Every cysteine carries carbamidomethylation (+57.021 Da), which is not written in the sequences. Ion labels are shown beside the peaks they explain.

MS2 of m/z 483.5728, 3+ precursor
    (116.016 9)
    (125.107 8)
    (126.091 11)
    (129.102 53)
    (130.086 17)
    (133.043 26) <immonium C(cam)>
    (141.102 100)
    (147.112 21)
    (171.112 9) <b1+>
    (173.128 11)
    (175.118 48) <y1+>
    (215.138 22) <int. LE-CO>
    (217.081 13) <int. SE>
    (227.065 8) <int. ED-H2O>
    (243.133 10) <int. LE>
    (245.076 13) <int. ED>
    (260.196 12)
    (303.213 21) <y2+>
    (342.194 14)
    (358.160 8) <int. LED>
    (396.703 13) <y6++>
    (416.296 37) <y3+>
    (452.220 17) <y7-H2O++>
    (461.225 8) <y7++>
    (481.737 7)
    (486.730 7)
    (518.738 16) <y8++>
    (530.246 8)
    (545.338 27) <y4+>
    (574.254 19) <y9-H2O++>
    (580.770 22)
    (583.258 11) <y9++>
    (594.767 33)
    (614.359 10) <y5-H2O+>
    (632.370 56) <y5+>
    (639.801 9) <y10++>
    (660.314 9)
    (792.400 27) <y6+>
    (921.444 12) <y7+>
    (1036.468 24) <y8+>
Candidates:
* [+42.0106]-KLEDECSELKR [confident]
Calculated monoisotopic mass: 1447.6977 Da; Share of listed intensity explained: 58%; Bonds covered: 10 of 10; Protein's organism: Homo sapiens; Measured neutral mass: 1447.697 Da; Order not shown by the fragments: none

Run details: The origin of the sample is Homo sapiens. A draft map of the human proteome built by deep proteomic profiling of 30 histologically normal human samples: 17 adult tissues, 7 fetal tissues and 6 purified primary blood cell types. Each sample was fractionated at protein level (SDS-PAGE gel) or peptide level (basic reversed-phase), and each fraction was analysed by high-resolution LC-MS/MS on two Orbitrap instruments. Sample conditions: clinical group: histologically normal; time: adult; material: heart; extract: SDS-PAGE gel protein fractionation; method: gel fractionation, LTQ Orbitrap Elite; fraction: 06. Proteins were proteolysed with trypsin. The technique used to fragment the peptides was HCD.